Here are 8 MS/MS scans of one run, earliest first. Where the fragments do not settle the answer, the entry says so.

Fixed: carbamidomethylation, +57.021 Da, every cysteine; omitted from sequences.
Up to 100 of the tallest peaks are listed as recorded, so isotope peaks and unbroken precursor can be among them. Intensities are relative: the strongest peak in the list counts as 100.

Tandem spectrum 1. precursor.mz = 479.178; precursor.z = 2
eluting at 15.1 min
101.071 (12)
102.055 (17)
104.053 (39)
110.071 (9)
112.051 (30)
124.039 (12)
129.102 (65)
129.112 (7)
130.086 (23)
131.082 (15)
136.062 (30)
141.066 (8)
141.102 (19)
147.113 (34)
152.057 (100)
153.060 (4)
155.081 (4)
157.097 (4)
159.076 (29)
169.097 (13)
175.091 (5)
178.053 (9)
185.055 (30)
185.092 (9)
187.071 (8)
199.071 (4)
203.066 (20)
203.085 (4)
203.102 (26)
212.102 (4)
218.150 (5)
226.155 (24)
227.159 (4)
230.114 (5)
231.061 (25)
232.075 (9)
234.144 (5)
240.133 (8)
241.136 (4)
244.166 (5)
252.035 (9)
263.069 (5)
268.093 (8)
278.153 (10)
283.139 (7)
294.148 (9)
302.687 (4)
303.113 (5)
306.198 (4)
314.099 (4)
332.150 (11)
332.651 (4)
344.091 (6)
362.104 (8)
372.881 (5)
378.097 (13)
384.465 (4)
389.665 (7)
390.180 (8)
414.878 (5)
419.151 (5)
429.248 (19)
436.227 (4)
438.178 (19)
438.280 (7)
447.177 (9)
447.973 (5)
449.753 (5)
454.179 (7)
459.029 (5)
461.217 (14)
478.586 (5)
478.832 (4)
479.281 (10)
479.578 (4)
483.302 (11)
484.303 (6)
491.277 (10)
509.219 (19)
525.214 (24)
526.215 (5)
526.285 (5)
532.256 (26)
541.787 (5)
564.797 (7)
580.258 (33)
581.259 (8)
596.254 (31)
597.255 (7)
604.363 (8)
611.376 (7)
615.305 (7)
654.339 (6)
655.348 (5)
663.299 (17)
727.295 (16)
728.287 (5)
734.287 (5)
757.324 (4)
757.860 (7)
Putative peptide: DDMAACM[+15.9949]K
Match probability: 0.80
Next best: DDM[+15.9949]AACMK (0.15)
The site of the modification is ambiguous.
Peak assignments (best match): 104.053 immonium M, 129.102 y1-H2O, 130.086 y1-NH3, 147.113 y1, 203.066 a2, 231.061 b2, 294.148 y2, 303.113 AAC internal, 344.091 b3-H2O, 362.104 b3, 390.180 y3-CH4SO, 447.177 prec-CH4SO(2+), 454.179 y3, 461.217 y4-CH4SO, 525.214 y4, 526.215 y4 M+1, 532.256 y5-CH4SO, 596.254 y5, 597.255 y5 M+1, 663.299 y6-CH4SO, 727.295 y6

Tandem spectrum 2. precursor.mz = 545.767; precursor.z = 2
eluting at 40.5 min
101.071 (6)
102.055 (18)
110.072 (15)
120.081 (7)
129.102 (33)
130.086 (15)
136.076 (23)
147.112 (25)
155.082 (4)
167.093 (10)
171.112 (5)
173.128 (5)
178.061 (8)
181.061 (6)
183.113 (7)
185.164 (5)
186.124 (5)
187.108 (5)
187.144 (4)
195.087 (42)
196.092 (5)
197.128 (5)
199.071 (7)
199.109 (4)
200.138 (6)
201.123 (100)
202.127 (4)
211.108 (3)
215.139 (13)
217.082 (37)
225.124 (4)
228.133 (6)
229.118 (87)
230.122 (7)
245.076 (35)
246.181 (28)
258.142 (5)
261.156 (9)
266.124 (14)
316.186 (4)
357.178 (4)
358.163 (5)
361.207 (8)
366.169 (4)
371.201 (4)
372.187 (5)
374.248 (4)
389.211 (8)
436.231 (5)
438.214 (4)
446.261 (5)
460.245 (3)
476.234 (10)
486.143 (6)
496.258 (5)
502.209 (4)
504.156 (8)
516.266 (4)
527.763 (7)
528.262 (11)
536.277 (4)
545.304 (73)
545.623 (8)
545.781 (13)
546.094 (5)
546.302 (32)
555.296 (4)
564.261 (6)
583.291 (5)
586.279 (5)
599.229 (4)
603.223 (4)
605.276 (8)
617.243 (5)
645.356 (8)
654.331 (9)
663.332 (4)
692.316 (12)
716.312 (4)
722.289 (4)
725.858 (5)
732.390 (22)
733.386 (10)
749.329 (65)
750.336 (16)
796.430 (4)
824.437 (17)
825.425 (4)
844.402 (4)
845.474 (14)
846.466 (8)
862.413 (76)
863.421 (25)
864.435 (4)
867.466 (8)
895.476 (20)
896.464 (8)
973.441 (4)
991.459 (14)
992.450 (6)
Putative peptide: VELGSEDDVK
Match probability: 0.99
Peak assignments: 102.055 immonium E, 129.102 y1-H2O, 130.086 y1-NH3, 147.112 y1, 171.112 LG internal, 199.071 SE-H2O internal, 201.123 a2, 202.127 a2 M+1, 211.108 b2-H2O, 217.082 SE internal, 229.118 b2, 230.122 b2 M+1, 245.076 ED internal, 246.181 y2, 258.142 LGS internal, 361.207 y3, 476.234 y4, 605.276 y5, 749.329 y7, 750.336 y7 M+1, 844.402 y8-H2O, 862.413 y8, 863.421 y8 M+1, 973.441 y9-H2O, 991.459 y9

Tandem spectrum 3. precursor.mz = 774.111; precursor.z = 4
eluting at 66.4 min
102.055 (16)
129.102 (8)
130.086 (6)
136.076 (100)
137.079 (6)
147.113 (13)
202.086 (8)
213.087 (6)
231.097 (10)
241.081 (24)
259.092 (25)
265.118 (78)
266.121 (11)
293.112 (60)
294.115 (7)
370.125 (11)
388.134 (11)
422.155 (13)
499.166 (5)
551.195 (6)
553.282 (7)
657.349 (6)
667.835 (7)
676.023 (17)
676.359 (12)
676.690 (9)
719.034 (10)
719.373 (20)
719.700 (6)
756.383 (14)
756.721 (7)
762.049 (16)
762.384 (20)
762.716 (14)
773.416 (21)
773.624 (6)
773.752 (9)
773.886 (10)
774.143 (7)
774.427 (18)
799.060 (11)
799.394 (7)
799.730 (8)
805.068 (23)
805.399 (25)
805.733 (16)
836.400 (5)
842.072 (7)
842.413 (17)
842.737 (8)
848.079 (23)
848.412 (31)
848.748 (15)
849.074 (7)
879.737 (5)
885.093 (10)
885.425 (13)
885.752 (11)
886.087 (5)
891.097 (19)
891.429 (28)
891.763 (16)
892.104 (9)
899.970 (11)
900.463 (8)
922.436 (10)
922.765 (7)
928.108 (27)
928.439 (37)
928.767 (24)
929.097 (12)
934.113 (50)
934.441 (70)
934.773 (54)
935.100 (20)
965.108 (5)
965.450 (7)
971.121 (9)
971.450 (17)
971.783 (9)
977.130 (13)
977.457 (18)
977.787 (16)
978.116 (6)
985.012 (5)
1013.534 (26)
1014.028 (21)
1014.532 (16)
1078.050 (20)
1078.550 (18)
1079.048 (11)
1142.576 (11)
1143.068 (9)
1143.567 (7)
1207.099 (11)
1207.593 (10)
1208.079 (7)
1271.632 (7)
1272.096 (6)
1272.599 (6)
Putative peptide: YEEEEEEEGGLSTQQCRTRHPISSLK at M+1
Match probability: 0.99
Peak assignments: 102.055 immonium E, 129.102 y1-H2O, 130.086 y1-NH3, 136.076 immonium Y, 137.079 immonium Y M+1, 147.113 y1, 231.097 EE-CO internal, 241.081 EE-H2O internal, 259.092 EE internal, 265.118 a2, 266.121 a2 M+1, 293.112 b2, 294.115 b2 M+1, 370.125 EEE-H2O internal, 388.134 EEE internal, 422.155 b3, 551.195 b4, 676.023 y18(3+), 676.359 y18(3+) M+1, 676.690 y18(3+) M+2, 719.034 y19(3+), 719.373 y19(3+) M+1, 762.049 y20(3+), 762.384 y20(3+) M+1, 762.716 y20(3+) M+2, 805.068 y21(3+), 805.399 y21(3+) M+1, 805.733 y21(3+) M+2, 848.079 y22(3+), 848.412 y22(3+) M+1, 848.748 y22(3+) M+2, 891.097 y23(3+), 891.429 y23(3+) M+1, 891.763 y23(3+) M+2, 892.104 y23(3+) M+3, 899.970 y15(2+), 934.113 y24(3+), 934.441 y24(3+) M+1, 934.773 y24(3+) M+2, 935.100 y24(3+) M+3, 977.130 y25(3+), 977.457 y25(3+) M+1, 977.787 y25(3+) M+2, 978.116 y25(3+) M+3, 985.012 y17(2+), 1013.534 y18(2+), 1014.028 y18(2+) M+1, 1014.532 y18(2+) M+2, 1078.050 y19(2+), 1078.550 y19(2+) M+1, 1079.048 y19(2+) M+2, 1142.576 y20(2+), 1143.068 y20(2+) M+1, 1143.567 y20(2+) M+2, 1207.099 y21(2+), 1207.593 y21(2+) M+1, 1271.632 y22(2+)

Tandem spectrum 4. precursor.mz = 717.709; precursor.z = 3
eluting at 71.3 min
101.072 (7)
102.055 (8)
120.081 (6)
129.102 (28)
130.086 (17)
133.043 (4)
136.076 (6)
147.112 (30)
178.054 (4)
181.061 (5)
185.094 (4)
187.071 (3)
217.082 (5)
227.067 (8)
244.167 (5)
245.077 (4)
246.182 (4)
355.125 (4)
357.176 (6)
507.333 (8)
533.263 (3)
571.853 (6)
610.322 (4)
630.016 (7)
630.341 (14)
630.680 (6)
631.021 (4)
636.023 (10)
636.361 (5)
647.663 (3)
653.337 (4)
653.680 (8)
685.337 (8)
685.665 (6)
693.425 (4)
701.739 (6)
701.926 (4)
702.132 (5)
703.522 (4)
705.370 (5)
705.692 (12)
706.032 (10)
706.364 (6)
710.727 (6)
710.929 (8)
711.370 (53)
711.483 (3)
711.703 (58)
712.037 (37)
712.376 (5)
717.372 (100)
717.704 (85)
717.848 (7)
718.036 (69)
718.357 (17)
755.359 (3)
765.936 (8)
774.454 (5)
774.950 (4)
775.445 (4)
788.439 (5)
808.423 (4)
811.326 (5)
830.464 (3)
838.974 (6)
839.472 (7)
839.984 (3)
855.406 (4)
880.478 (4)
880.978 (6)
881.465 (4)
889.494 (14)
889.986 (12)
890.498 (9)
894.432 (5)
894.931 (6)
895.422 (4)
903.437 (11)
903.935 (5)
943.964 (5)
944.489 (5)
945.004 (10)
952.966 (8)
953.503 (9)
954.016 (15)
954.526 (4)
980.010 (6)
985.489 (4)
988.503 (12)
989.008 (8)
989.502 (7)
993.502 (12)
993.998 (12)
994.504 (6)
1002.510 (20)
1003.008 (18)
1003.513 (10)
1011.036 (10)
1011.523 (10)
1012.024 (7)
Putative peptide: EDQTEYLEEQRIKEIVK at M+1
Match probability: 0.90
Peak assignments: 101.072 immonium Q, 102.055 a1, 129.102 y1-H2O, 130.086 y1-NH3, 136.076 immonium Y, 147.112 y1, 217.082 a2, 227.067 b2-H2O, 245.077 b2, 246.182 y2, 355.125 b3-H2O, 507.333 y8(2+), 571.853 y9(2+), 636.023 y15(3+), 636.361 y15(3+) M+1, 711.370 prec-H2O(3+), 711.483 y6-H2O, 711.703 prec-H2O(3+) M+1, 712.037 prec-H2O(3+) M+2, 712.376 prec-H2O(3+) M+3, 717.372 prec(3+), 717.704 prec(3+) M+1, 718.036 prec(3+) M+2, 765.936 y12-NH3(2+), 774.454 y12(2+), 774.950 y12(2+) M+1, 775.445 y12(2+) M+2, 830.464 y13-NH3(2+), 838.974 y13(2+), 839.472 y13(2+) M+1, 880.478 y14-H2O(2+), 880.978 y14-NH3(2+), 889.494 y14(2+), 943.964 b15-H2O(2+), 945.004 y15-NH3(2+), 952.966 b15(2+), 953.503 y15(2+), 993.502 b16-H2O(2+), 993.998 b16-H2O(2+) M+1, 994.504 b16-H2O(2+) M+2, 1002.510 b16(2+), 1003.008 b16(2+) M+1, 1003.513 b16(2+) M+2, 1011.036 y16(2+)

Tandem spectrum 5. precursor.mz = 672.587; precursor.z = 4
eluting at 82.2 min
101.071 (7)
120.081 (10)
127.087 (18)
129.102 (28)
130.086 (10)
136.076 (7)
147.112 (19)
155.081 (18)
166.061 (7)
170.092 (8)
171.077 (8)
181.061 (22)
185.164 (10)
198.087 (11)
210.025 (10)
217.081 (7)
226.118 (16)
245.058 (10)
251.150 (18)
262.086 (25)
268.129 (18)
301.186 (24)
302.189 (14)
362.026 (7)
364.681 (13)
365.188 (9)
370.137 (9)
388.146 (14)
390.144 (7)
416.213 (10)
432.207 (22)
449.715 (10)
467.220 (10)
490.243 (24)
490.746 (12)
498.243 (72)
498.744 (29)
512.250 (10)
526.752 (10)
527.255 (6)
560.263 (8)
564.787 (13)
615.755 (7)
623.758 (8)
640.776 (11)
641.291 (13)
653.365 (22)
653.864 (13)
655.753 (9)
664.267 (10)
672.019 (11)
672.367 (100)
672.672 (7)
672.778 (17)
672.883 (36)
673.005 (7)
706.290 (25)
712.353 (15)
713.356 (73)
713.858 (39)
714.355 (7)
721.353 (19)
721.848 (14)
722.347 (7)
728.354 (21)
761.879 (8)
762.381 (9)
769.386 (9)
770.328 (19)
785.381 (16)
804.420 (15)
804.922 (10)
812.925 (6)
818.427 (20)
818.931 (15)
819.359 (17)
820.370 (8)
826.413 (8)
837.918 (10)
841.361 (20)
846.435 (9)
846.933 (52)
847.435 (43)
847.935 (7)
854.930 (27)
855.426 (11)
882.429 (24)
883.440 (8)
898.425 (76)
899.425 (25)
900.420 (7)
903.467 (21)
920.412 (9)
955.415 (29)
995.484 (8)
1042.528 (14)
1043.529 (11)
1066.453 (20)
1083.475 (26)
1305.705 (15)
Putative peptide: GADGSPGKDGVRGLTGPIGPP[+15.9949]GPAGAP[+15.9949]GDK
Match probability: 0.40
Next best: none of these (0.60)
Peak assignments: 101.071 a2, 129.102 y1-H2O, 130.086 y1-NH3, 147.112 y1, 226.118 GPA internal, 268.129 GPP[+15.9949] internal, 364.681 y8(2+), 370.137 b5-H2O, 388.146 b5, 432.207 y4, 449.715 y10(2+), 467.220 P[+15.9949]GPAGA internal, 498.243 y11(2+), 498.744 y11(2+) M+1, 526.752 y12(2+), 527.255 y12(2+) M+1, 560.263 y6, 713.356 b16(2+), 713.858 b16(2+) M+1, 714.355 b16(2+) M+2, 728.354 y8, 761.879 b17(2+), 762.381 b17(2+) M+1, 785.381 y9, 818.427 b18(2+), 818.931 b18(2+) M+1, 846.933 b19(2+), 847.435 b19(2+) M+1, 847.935 b19(2+) M+2, 898.425 y10, 899.425 y10 M+1, 995.484 y11

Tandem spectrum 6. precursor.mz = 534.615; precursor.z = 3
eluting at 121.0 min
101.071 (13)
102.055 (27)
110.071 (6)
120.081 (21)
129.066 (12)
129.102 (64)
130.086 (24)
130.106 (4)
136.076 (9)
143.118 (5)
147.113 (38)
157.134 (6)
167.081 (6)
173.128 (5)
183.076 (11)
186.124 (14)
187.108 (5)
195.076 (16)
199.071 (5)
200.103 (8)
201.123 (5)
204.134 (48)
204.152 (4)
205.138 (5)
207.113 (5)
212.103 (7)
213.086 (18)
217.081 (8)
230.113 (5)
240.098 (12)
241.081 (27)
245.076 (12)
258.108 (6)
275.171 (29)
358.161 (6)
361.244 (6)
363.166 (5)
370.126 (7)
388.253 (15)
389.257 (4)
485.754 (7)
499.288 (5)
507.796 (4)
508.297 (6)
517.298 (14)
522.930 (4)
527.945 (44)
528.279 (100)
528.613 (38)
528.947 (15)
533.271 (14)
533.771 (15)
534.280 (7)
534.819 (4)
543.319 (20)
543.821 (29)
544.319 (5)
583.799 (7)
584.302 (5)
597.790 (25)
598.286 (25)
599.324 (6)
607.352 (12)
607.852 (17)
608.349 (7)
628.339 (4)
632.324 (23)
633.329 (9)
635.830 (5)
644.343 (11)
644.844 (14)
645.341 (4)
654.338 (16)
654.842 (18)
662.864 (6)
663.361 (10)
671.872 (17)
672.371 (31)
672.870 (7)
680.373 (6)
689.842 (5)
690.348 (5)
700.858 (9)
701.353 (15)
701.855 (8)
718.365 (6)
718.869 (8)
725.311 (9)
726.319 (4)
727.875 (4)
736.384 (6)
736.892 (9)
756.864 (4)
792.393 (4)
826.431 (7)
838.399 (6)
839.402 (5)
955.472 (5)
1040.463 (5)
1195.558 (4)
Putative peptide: QEEQARLLDELAGK at M+2
Match probability: 0.99
Peak assignments: 101.071 a1, 102.055 immonium E, 129.066 AG internal, 129.102 y1-H2O, 130.086 y1-NH3, 130.106 y1-H2O M+1, 147.113 y1, 186.124 y2-H2O, 187.108 y2-NH3, 200.103 QA internal, 204.134 y2, 205.138 y2 M+1, 217.081 DE-CO internal, 230.113 a2, 240.098 b2-H2O, 241.081 b2-NH3, 245.076 DE internal, 258.108 b2, 275.171 y3, 358.161 LDE internal, 363.166 b6-NH3(2+), 370.126 b3-NH3, 388.253 y4, 389.257 y4 M+1, 499.288 y5-H2O, 507.796 y9(2+), 508.297 y9(2+) M+1, 517.298 y5, 527.945 prec-H2O(3+), 528.279 prec-H2O(3+) M+1, 528.613 prec-H2O(3+) M+2, 528.947 prec-H2O(3+) M+3, 543.319 y10(2+), 543.821 y10(2+) M+1, 544.319 y10(2+) M+2, 597.790 b10-H2O(2+), 607.352 y11(2+), 607.852 y11(2+) M+1, 608.349 y11(2+) M+2, 632.324 y6, 633.329 y6 M+1, 654.338 b11-H2O(2+), 654.842 b11-H2O(2+) M+1, 662.864 y12-H2O(2+), 663.361 y12-NH3(2+), 671.872 y12(2+), 672.371 y12(2+) M+1, 672.870 y12(2+) M+2, 690.348 b12-NH3(2+), 718.365 b13-H2O(2+), 718.869 b13-H2O(2+) M+1, 727.875 y13-NH3(2+), 736.384 y13(2+), 838.399 b7-NH3, 839.402 b7-NH3 M+1, 1195.558 b10-NH3

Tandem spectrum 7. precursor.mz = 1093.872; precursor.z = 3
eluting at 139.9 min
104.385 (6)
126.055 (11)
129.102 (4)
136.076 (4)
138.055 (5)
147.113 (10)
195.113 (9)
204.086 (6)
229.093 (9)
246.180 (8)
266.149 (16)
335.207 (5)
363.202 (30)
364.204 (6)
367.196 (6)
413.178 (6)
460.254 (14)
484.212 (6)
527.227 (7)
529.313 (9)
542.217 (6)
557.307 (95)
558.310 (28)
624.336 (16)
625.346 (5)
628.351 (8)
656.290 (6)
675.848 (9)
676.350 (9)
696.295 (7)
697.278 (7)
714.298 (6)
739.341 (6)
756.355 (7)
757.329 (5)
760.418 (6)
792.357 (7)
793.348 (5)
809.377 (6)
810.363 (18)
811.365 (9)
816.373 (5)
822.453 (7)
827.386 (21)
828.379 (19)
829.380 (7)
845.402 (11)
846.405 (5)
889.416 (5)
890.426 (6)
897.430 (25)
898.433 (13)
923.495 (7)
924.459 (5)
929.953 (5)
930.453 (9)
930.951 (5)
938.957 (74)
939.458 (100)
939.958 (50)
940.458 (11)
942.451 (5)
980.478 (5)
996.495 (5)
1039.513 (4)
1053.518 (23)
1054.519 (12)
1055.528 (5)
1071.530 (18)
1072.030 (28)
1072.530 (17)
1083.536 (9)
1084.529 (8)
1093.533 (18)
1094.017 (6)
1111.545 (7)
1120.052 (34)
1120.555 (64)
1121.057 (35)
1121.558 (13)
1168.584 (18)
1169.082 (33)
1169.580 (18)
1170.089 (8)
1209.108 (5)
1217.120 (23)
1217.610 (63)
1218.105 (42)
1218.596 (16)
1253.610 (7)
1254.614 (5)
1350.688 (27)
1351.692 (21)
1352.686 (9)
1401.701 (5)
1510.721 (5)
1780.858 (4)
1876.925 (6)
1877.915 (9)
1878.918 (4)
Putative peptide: NNTTELTAPPPPPAPPATCPSLGVGTDTNYVK at M+2
Match probability: 0.99
Peak assignments: 129.102 y1-H2O, 136.076 immonium Y, 147.113 y1, 195.113 PP internal, 229.093 b2, 246.180 y2, 266.149 APP internal, 363.202 APPP internal, 364.204 APPP internal M+1, 367.196 TAPP internal, 413.178 b4-H2O, 460.254 PPPPA internal, 527.227 PPATC internal, 542.217 b5-H2O, 557.307 PPPPPA internal, 558.310 PPPPPA internal M+1, 624.336 y5, 656.290 b6-NH3, 675.848 y13(2+), 676.350 y13(2+) M+1, 756.355 b7-H2O, 757.329 b7-NH3, 827.386 b8-H2O, 828.379 b8-NH3, 829.380 b8-NH3 M+1, 845.402 b8, 846.405 b8 M+1, 890.426 y17(2+), 897.430 y8, 898.433 y8 M+1, 929.953 y18-H2O(2+), 930.453 y18-NH3(2+), 930.951 y18-NH3(2+) M+1, 938.957 y18(2+), 939.458 y18(2+) M+1, 939.958 y18(2+) M+2, 940.458 y18(2+) M+3, 942.451 b9, 996.495 y9, 1039.513 b10, 1053.518 y10, 1054.519 y10 M+1, 1055.528 y10 M+2, 1071.530 y21(2+), 1072.030 y21(2+) M+1, 1072.530 y21(2+) M+2, 1111.545 y22-NH3(2+), 1120.052 y22(2+), 1120.555 y22(2+) M+1, 1121.057 y22(2+) M+2, 1121.558 y22(2+) M+3, 1168.584 y23(2+), 1169.082 y23(2+) M+1, 1169.580 y23(2+) M+2, 1170.089 y23(2+) M+3, 1217.120 y24(2+), 1350.688 y13, 1351.692 y13 M+1, 1352.686 y13 M+2, 1401.701 b14, 1510.721 y14, 1876.925 y18, 1877.915 y18 M+1, 1878.918 y18 M+2

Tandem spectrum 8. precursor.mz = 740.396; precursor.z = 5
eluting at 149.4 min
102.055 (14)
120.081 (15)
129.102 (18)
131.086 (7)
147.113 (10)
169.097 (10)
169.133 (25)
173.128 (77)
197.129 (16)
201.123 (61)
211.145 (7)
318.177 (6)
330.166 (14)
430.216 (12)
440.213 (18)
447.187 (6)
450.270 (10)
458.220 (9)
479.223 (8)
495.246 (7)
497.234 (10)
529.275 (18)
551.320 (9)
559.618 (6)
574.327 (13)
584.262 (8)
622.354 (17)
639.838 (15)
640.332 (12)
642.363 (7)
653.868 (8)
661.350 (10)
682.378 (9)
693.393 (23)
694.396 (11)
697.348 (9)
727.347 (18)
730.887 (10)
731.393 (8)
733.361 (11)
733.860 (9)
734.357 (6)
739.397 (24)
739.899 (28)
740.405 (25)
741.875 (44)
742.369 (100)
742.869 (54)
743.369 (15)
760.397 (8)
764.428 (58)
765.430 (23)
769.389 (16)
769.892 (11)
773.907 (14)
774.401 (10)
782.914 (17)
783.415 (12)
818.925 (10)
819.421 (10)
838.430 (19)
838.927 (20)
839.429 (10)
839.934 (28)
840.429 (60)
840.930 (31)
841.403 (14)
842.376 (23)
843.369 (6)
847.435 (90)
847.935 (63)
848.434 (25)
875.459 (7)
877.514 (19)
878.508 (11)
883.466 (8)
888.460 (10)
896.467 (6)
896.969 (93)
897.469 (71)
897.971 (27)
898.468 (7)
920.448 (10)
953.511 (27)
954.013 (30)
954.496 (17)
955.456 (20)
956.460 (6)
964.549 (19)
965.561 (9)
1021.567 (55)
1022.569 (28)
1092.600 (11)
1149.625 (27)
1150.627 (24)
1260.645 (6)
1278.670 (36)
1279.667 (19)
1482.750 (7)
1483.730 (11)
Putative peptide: GVPLYRHIADLAGNSEVILPVPAFNVIN[+0.9840]GGSHAGNK
Match probability: 0.98
Peak assignments: 102.055 immonium E, 120.081 immonium F, 129.102 a2, 147.113 y1, 169.097 PA internal, 169.133 VP-CO internal, 197.129 VP internal, 211.145 PL internal, 318.177 y3, 495.246 y15(3+), 529.275 PAFNV internal, 642.363 PAFNVI internal, 653.868 b12(2+), 682.378 b13(2+), 727.347 y8, 730.887 b14-NH3(2+), 731.393 b14-NH3(2+) M+1, 733.361 y15-H2O(2+), 733.860 y15-H2O(2+) M+1, 734.357 y15-H2O(2+) M+2, 742.369 y15(2+), 742.869 y15(2+) M+1, 743.369 y15(2+) M+2, 773.907 b15-H2O(2+), 782.914 b15(2+), 783.415 b15(2+) M+1, 838.430 b16-H2O(2+), 838.927 b16-H2O(2+) M+1, 839.429 b16-H2O(2+) M+2, 840.429 y17(2+), 840.930 y17(2+) M+1, 842.376 y9, 847.435 b16(2+), 847.935 b16(2+) M+1, 848.434 b16(2+) M+2, 888.460 b17-NH3(2+), 896.969 b17(2+), 897.469 b17(2+) M+1, 897.971 b17(2+) M+2, 898.468 b17(2+) M+3, 953.511 b18(2+), 954.013 b18(2+) M+1, 955.456 y10, 956.460 y10 M+1, 1483.730 y15

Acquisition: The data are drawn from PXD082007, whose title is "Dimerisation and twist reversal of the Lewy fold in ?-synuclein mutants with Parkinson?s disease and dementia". The origin of the sample is Homo sapiens. Sample details: material: brain; extract: sarkosyl-insoluble fraction; method: label-free LC-MS/MS, Q Exactive Plus. Protease for the digest: trypsin. MS2 fragmentation method: HCD.